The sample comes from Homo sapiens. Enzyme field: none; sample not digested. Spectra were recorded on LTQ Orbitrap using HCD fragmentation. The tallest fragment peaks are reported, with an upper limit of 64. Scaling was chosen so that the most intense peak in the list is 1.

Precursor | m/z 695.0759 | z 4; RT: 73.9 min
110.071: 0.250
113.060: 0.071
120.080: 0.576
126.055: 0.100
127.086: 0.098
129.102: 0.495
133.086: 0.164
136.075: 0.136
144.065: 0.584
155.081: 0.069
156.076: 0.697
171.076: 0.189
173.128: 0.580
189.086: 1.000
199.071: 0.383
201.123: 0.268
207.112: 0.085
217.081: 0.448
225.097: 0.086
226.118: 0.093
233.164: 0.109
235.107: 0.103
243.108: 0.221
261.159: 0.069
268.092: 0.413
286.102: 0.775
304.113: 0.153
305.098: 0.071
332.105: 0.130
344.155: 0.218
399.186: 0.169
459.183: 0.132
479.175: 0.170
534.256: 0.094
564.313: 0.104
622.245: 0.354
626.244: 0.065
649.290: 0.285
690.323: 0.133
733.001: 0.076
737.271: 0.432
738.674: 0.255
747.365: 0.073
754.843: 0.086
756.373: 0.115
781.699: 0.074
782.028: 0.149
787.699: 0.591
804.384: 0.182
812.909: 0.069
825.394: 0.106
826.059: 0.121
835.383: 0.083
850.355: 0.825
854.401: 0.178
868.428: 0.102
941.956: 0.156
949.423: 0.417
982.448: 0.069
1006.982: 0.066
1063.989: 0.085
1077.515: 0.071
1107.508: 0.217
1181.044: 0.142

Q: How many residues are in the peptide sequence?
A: 24 residues in total.

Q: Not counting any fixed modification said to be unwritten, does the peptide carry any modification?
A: No, none.

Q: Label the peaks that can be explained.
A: a2 at 189.086 | y7 at 850.355 | b3-H2O at 286.102 | y1 at 156.076 | y20^3+ at 787.699 | int. SL-CO at 173.128 | imm F at 120.080 | b2 at 217.081 | y6 at 737.271 | y8 at 949.423 | b2-H2O at 199.071 | y5 at 622.245 | int. SL at 201.123 | y19^3+ at 738.674 | imm H at 110.071 | y2 at 243.108 | y3 at 344.155 | y19^2+ at 1107.508 | y14^2+ at 804.384 | y22^3+ at 854.401 | int. FSDE at 479.175 | b4-H2O at 399.186 | y16^2+ at 941.956 | b3 at 304.113 | y20^2+ at 1181.044 | imm Y at 136.075 | y12^2+ at 690.323 | y4 at 459.183 | int. SDE at 332.105 | int. LF-CO at 233.164 | y21^3+ at 825.394 | int. FS at 235.107 | y15^2+ at 868.428 | y2-H2O at 225.097 | y13^2+ at 754.843 | y18^2+ at 1063.989 | int. FS-CO at 207.112 | y9 at 1077.515 | int. LF at 261.159

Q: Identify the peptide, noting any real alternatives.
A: DTSLFSDEFKVETSNKVLDYDTSH
Reliability: very strong, 99%

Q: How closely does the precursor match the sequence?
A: Calculated m/z: 695.0752; error: +1.1 ppm.